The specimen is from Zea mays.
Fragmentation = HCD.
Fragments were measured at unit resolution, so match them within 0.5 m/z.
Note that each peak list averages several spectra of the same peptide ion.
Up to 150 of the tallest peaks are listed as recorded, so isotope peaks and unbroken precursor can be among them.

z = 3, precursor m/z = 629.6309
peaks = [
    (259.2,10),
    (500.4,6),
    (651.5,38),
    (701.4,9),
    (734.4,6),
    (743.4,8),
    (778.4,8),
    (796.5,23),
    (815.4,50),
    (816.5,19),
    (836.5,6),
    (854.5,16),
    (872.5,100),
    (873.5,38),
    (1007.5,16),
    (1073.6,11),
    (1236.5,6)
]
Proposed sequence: GRNDAWDGYGGSVLYTR
Estimated probability: 0.60
Ions assigned: 259.2 y2-NH3 | 651.5 y5 | 778.4 y7-NH3 | 815.4 b7 | 816.5 b7 isotope | 854.5 b8-H2O | 872.5 b8 | 873.5 b8 isotope | 1007.5 a9 | 1236.5 b12